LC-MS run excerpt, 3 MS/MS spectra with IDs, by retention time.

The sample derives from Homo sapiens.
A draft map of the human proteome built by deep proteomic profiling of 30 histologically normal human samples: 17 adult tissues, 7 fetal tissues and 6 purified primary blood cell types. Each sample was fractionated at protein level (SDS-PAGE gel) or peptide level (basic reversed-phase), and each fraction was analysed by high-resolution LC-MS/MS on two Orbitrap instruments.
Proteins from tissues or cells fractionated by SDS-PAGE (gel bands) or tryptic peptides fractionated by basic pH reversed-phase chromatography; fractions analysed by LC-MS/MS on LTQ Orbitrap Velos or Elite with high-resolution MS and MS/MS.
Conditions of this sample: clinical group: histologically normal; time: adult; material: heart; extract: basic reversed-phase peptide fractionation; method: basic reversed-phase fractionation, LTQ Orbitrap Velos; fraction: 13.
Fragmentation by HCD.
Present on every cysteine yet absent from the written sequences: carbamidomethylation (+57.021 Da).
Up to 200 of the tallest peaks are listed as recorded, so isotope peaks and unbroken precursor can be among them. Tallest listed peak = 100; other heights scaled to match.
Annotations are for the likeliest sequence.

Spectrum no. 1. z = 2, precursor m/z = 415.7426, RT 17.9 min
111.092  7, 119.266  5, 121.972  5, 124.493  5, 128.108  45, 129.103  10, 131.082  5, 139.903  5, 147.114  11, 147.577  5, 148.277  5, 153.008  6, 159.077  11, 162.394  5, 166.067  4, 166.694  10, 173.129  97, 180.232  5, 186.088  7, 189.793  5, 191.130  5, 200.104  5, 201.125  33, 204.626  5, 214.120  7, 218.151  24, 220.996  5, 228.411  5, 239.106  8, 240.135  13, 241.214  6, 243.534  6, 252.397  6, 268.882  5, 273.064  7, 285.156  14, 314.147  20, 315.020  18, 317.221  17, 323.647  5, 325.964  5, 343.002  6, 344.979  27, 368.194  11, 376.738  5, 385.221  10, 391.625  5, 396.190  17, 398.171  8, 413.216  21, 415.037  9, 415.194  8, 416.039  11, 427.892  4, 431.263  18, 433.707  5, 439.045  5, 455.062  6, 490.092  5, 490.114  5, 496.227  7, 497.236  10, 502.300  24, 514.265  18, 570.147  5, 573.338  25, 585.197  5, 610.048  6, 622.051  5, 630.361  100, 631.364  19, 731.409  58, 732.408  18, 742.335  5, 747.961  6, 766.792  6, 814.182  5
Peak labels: 630.361 = y(7)+, 173.129 = a(2)+, 731.409 = y(8)+, 201.125 = b(2)+, 573.338 = y(6)+, 218.151 = y(2)+, 502.300 = y(5)+, 314.147 = internal-GAAN, 631.364 = y(7)+ 13C, 514.265 = b(6)+, 732.408 = y(8)+ 13C, 431.263 = y(4)+, 317.221 = y(3)+, 285.156 = internal-ANV, 240.135 = b(3)-H2O+, 147.114 = y(1)+, 159.077 = internal-TG, 497.236 = b(6)-NH3+, 129.103 = y(1)-H2O+, 214.120 = internal-NV, 186.088 = internal-AN, 200.104 = internal-GAA, 131.082 = internal-TG-CO
Putative IDs:
1. VTGAANVAK (confident, 99%)
Mods: none; Elemental formula: C35H63N11O12; Intensity explained: 57%; Backbone bonds with an ion: 8 of 8

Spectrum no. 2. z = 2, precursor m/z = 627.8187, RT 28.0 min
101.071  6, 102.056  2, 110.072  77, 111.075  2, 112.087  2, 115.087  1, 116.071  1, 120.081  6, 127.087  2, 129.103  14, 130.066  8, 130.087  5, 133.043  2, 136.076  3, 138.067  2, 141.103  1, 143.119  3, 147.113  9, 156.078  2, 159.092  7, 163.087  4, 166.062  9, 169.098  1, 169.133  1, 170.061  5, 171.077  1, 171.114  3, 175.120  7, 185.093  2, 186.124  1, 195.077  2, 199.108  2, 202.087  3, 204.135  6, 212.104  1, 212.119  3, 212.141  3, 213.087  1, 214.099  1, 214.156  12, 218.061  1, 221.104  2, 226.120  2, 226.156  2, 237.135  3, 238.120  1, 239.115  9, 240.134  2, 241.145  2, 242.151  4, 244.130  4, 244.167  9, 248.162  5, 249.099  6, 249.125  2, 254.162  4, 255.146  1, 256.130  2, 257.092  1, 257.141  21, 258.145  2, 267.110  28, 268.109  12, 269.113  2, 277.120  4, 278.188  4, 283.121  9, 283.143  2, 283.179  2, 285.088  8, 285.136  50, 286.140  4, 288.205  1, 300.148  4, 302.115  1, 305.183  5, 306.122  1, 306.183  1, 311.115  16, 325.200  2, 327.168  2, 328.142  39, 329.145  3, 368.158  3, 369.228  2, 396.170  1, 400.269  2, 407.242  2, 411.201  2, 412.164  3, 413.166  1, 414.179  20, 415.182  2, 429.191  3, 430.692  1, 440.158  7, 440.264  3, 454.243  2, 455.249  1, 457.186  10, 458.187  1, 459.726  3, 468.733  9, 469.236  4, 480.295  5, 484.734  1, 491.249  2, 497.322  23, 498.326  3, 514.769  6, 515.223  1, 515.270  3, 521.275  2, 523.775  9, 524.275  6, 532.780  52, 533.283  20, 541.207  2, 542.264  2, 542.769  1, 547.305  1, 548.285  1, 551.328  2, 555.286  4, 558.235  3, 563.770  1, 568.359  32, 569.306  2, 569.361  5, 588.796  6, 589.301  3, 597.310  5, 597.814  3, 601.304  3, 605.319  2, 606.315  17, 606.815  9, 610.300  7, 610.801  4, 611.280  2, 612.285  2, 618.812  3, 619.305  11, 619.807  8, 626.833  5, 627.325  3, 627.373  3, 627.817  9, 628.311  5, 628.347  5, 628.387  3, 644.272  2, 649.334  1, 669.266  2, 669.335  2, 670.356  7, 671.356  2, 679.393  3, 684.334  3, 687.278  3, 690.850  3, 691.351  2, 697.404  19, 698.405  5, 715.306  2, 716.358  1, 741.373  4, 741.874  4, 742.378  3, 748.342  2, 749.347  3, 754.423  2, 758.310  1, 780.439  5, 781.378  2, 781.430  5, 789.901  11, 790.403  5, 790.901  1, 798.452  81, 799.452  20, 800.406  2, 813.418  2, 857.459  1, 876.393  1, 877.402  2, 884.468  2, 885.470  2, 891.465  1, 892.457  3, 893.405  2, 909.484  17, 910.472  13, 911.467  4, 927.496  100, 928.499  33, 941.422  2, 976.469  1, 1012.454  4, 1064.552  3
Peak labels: 927.496 = y(8)+, 798.452 = y(7)+, 110.072 = H immonium, 532.780 = y(9)++, 328.142 = b(2)+, 928.499 = y(8)+ 13C, 568.359 = y(5)+, 267.110 = internal-HE, 497.322 = y(4)+, 533.283 = y(9)++ 13C, 799.452 = y(7)+ 13C, 697.404 = y(6)+, 909.484 = y(8)-H2O+, 129.103 = y(1)-H2O+, 910.472 = y(8)-NH3+, 619.305 = p-NH3++, 457.186 = b(3)+, 239.115 = internal-HE-CO, 627.817 = p++, 147.113 = y(1)+, 523.775 = y(9)-H2O++, 244.167 = y(2)+, 619.807 = p-NH3++ 13C, 120.081 = F immonium, 524.275 = y(9)-H2O++ 13C, 249.099 = internal-HE-H2O, 780.439 = y(7)-H2O+, 480.295 = y(4)-NH3+, 569.361 = y(5)+ 13C, 130.087 = y(1)-NH3+, 698.405 = y(6)+ 13C, 781.430 = y(7)-NH3+, 300.148 = a(2)+, 911.467 = y(8)-NH3+ 13C, 163.087 = a(1)+, 254.162 = internal-PR, 429.191 = a(3)+, 1064.552 = y(9)+, 618.812 = p-H2O++, 368.158 = internal-HET, 679.393 = y(6)-H2O+, 329.145 = b(2)+ 13C, 687.278 = b(5)+, 498.326 = y(4)+ 13C, 558.235 = b(4)+, 400.269 = y(3)+, 226.156 = y(2)-H2O+, 551.328 = y(5)-NH3+, 669.266 = b(5)-H2O+, 112.087 = R-NH3 immonium, 325.200 = internal-APR, 102.056 = E immonium, 454.243 = internal-EAPR, 111.075 = H immonium 13C, 458.187 = b(3)+ 13C, 141.103 = internal-AP-CO, 758.310 = b(6)+, 169.098 = internal-AP
Putative IDs:
1. (carb)-FHETEAPRPK (confident, 99%)
Mods: carbamylation on the N-terminus; Elemental formula: C55H83N17O17; Intensity explained: 58%; Backbone bonds with an ion: 9 of 9

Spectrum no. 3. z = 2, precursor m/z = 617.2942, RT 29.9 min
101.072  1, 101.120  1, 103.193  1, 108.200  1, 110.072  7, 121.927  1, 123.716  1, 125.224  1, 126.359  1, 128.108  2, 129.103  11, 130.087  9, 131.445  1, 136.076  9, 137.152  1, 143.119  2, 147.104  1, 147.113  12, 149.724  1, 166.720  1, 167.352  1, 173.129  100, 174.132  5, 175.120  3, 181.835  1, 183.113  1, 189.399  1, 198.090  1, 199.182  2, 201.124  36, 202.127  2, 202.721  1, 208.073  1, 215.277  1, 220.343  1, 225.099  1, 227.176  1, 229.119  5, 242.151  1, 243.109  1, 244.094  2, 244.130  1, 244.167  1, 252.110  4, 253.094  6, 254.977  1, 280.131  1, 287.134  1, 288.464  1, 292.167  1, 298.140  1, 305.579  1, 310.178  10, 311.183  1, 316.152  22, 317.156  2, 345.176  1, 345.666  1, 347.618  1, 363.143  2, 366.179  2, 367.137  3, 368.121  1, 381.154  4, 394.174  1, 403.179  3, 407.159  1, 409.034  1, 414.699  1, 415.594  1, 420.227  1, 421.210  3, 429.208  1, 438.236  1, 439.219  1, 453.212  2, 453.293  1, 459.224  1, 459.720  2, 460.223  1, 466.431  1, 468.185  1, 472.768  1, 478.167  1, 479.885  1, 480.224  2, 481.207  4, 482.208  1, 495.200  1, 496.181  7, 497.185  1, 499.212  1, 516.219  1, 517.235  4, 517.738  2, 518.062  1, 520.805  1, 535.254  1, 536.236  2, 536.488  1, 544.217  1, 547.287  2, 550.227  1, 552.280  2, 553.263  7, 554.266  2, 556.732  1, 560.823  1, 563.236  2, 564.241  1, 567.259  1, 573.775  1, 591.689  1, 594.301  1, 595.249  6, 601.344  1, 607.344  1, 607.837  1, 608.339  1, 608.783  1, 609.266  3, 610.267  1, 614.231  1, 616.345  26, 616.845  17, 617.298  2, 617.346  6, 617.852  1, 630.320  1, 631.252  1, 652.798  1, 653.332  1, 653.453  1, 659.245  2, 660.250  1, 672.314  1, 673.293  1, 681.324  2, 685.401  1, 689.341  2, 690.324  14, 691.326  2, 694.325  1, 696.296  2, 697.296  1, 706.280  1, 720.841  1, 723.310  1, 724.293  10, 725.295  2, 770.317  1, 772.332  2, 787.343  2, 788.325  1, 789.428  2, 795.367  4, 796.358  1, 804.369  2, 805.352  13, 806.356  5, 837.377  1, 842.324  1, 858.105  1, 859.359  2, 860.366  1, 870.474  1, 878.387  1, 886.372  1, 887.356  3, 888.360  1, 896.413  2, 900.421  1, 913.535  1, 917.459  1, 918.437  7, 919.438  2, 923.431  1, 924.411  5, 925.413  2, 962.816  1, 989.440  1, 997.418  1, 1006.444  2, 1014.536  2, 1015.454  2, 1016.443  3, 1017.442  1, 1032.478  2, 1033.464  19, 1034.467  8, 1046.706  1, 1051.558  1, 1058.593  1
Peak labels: 173.129 = a(2)+, 201.124 = b(2)+, 316.152 = b(3)+, 1033.464 = y(8)+, 690.324 = y(5)+, 805.352 = y(6)+, 147.113 = y(1)+, 129.103 = y(1)-H2O+, 310.178 = y(2)+, 136.076 = Y immonium, 130.087 = y(1)-NH3+, 1034.467 = y(8)+ 13C, 110.072 = H immonium, 918.437 = y(7)+, 553.263 = y(4)+, 496.181 = internal-DHN(deam)Q, 253.094 = internal-DH, 924.411 = b(8)+, 806.356 = y(6)+ 13C, 229.119 = internal-LD, 174.132 = a(2)+ 13C, 517.235 = y(8)++, 481.207 = internal-DIDH, 381.154 = internal-HN(deam)Q, 421.210 = y(3)-NH3+, 1016.443 = y(8)-NH3+, 403.179 = y(6)++, 691.326 = y(5)+ 13C, 459.720 = y(7)++, 536.236 = y(4)-NH3+, 1015.454 = y(8)-H2O+, 366.179 = internal-IDH, 681.324 = b(6)+, 317.156 = b(3)+ 13C, 617.298 = p++, 244.094 = internal-N(deam)Q, 517.738 = y(8)++ 13C, 925.413 = b(8)+ 13C, 919.438 = y(7)+ 13C, 787.343 = y(6)-H2O+, 554.266 = y(4)+ 13C, 202.127 = b(2)+ 13C, 896.413 = a(8)+, 573.775 = y(9)++, 345.666 = y(5)++, 101.072 = Q immonium, 796.358 = b(7)+, 653.332 = a(6)+, 292.167 = y(2)-H2O+, 544.217 = internal-HN(deam)QY, 311.183 = y(2)+ 13C, 407.159 = internal-N(deam)QY, 420.227 = y(3)-H2O+, 438.236 = y(3)+, 535.254 = y(4)-H2O+, 368.121 = internal-DHN(deam), 673.293 = y(5)-NH3+, 788.325 = y(6)-NH3+, 183.113 = b(2)-H2O+, 1017.442 = y(8)-NH3+ 13C, 225.099 = internal-DH-CO, 298.140 = b(3)-H2O+, 482.208 = internal-DIDH 13C, 460.223 = y(7)++ 13C, 394.174 = y(6)-H2O++, 497.185 = internal-DHN(deam)Q 13C, 608.783 = p-NH3++, 900.421 = y(7)-H2O+
Putative IDs:
1. SLDIDHN(deam)QYK (fairly confident, 95%)
Mods: deamidation on N7; Elemental formula: C53H80N14O20; Intensity explained: 68%; Backbone bonds with an ion: 9 of 9